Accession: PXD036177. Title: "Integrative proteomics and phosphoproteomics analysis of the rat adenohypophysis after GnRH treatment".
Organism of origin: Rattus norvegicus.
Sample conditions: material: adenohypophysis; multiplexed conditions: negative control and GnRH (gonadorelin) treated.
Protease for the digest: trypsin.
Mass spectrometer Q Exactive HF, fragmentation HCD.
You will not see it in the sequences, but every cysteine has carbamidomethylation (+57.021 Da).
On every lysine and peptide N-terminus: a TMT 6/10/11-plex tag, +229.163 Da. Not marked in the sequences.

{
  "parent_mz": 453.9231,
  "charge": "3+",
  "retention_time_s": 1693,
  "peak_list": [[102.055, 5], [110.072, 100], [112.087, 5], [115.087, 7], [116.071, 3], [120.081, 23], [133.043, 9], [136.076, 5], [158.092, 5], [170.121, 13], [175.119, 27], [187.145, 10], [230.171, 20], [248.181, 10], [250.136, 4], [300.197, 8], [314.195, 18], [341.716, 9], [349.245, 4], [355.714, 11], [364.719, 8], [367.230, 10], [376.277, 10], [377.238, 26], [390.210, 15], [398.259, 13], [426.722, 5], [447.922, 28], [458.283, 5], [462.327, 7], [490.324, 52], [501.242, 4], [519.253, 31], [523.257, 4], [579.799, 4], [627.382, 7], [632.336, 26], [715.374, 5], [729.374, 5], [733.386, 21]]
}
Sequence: FIHTLESQR
Confidence in the match: confident, 99%
Share of listed intensity explained: 78%
Backbone bonds with an ion: 7 of 8
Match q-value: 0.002
Source protein: Plexin-B1 (Plxnb1, D3ZDX5)
Precursor neutral mass: 1358.747 Da
Order not shown by the fragments: S7-Q8
Assigned peaks:
175.12: y1
390.21: y3
519.25: y4
632.34: y5
733.39: y6
377.24: b1
490.32: b2
627.38: b3
314.20: b3++
364.72: b4++
158.09: y1-NH3
501.24: y4-H2O
715.37: y6-H2O
426.72: y7-H2O++
355.71: b4-H2O++
349.25: a1
462.33: a2
447.92: precursor-H2O+++
102.06: imm. E
110.07: imm. H
112.09: imm. R-NH3
120.08: imm. F
230.17: intact tag